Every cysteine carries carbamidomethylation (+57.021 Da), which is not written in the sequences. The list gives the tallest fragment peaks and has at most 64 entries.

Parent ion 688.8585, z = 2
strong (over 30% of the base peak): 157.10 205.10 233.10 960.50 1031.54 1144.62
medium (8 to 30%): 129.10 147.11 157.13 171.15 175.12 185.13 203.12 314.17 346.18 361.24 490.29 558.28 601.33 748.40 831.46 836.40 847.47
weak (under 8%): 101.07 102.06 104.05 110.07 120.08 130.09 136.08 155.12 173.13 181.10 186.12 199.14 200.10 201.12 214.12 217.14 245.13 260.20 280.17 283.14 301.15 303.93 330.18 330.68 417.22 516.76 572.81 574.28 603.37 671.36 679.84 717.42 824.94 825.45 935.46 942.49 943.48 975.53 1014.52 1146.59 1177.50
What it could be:
1) TMLAENNLETLK - firm
Modified residues: none | Monoisotopic mass: 1375.7017 Da | Precursor mass error: +0.5 ppm | From protein: Caspase-8 (Casp8, O89110)
What each peak is:
102.06	E immonium
104.05	M immonium
129.10	y1-18
130.09	y1-17
147.11	y1
157.13	int(LA-28)
185.13	int(LA)
205.10	a2
217.14	int(ML-28)
233.10	b2
245.13	int(ML)
260.20	y2
314.17	int(LAE)
346.18	b3
361.24	y3
417.22	b4
490.29	y4
572.81	y10^2
603.37	y5
717.42	y6
831.46	y7
942.49	y8-18
943.48	y8-17
960.50	y8
1014.52	y9-17
1031.54	y9
1144.62	y10

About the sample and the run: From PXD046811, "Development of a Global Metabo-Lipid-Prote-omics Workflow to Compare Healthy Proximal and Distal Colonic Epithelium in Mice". Taxonomy: Mus musculus. Sample conditions: genotype: wild type; health: healthy. Digested with trypsin. Acquired on Q Exactive HF-X with HCD.